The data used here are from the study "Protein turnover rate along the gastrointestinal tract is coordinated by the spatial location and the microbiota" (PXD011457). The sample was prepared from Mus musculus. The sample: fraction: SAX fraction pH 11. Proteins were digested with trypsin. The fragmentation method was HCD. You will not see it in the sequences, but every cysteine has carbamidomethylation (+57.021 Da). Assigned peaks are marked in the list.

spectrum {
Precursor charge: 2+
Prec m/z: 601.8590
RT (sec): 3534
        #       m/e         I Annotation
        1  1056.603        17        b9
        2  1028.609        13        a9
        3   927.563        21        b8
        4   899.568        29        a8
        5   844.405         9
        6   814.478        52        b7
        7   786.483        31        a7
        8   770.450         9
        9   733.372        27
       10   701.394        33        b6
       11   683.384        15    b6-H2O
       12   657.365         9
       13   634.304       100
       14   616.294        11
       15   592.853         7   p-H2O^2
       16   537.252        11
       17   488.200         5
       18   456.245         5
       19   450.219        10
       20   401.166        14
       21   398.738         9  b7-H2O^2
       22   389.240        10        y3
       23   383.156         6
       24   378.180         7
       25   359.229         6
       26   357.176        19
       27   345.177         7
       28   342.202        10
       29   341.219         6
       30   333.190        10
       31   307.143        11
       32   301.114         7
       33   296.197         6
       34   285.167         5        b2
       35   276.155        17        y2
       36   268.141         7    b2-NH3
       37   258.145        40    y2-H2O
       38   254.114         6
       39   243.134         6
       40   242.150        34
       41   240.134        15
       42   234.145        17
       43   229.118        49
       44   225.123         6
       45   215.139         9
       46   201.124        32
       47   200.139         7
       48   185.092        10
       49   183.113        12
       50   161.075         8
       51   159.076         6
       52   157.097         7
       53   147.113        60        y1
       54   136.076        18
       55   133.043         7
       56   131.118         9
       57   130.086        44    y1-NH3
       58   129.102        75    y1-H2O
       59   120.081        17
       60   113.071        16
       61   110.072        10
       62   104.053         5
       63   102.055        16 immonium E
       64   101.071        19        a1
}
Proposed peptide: QRTLTTLLEK, probability 0.99
PTMs: none; Molecular formula: C52H95N15O17; Mass error: +0.3 ppm; Share of listed intensity explained: 46%; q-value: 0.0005; Protein match: Exocyst complex component 8 (Exoc8, Q6PGF7); Residues: 150-159; Protein's organism: Mus musculus; Measured neutral mass: 1201.703 Da; Residues the ladder does not order: Q1-R2, T3-T6